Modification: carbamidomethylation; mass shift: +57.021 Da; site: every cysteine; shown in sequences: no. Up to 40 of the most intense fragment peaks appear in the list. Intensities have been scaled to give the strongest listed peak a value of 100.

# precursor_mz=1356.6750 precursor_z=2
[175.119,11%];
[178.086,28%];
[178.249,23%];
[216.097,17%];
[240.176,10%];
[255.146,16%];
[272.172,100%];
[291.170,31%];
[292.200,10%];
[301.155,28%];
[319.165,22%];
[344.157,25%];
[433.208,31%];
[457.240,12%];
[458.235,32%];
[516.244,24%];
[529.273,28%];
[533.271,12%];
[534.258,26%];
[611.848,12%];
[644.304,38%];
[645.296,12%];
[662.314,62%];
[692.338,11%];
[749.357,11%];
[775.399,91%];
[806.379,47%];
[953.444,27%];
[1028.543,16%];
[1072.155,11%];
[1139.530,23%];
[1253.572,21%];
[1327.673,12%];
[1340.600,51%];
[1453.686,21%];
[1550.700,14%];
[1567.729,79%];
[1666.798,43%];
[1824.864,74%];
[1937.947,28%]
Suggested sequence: [Acetyl]-YINTQLLGTVNLSNWFGGYAGEPR
How sure: probable
Modified residues: acetylation on the N-terminus
Precursor error: +0.4 ppm
Backbone bonds with an ion: 20 of 23
Ion assignments: y2 272.172; b6 775.399; y14 1567.729; y17 1824.864; b5 662.314; y12 1340.600; y8 806.379; y15 1666.798; b5-H2O 644.304; y4 458.235; a2 291.170; b3 433.208; y18 1937.947; a1 178.086; b2-H2O 301.155; y5 529.273; y9 953.444; b4 534.258; int NTQ 344.157; b4-H2O 516.244; y10 1139.530; b2 319.165; y13 1453.686; y11 1253.572; int NT 216.097; y2-NH3 255.146; b9-H2O 1028.543; y14-NH3 1550.700; int INTQ 457.240; y7 749.357; y1 175.119; y6 692.338

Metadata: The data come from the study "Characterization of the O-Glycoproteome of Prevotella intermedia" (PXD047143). The sample derives from Prevotella intermedia ATCC 25611 = DSM 20706. Sample details: strain: ATCC 25611. The digest was prepared with trypsin. What were the spectra measured on? Orbitrap Fusion Lumos.